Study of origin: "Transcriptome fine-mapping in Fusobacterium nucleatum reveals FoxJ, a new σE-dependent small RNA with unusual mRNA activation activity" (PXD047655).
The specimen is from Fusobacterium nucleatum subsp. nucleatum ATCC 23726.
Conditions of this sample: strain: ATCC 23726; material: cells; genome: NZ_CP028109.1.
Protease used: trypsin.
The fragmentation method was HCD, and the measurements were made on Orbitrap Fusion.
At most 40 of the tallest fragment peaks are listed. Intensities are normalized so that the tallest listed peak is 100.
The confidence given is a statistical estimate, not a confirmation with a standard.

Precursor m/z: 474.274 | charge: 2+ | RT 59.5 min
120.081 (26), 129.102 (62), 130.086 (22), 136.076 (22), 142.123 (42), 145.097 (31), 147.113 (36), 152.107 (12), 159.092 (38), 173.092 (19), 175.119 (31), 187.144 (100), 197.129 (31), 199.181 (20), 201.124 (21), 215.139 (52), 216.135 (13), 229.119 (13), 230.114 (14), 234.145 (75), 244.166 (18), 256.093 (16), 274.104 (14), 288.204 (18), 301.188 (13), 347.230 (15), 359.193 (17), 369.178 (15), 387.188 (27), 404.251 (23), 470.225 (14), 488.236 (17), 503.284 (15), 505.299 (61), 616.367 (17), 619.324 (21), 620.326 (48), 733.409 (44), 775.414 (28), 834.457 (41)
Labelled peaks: 129.10 is y1-18; 130.09 is y1-17; 147.11 is y1; 187.14 is a2; 197.13 is b2-18; 201.12 is int(IS); 215.14 is b2; 216.14 is y2-18; 229.12 is int(LD); 234.15 is y2; 256.09 is int(DTG-18); 274.10 is int(DTG); 347.23 is y3; 359.19 is int(TGIS); 387.19 is int(LDTG); 404.25 is y4; 505.30 is y5; 620.33 is y6; 733.41 is y7; 834.46 is y8
Peptide call: ITLDTGISK (almost certain)
Modifications: none | Monoisotopic mass: 946.5335 Da | Backbone bonds with an ion: 8 of 8 | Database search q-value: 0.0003 | Observed mass: 946.533 Da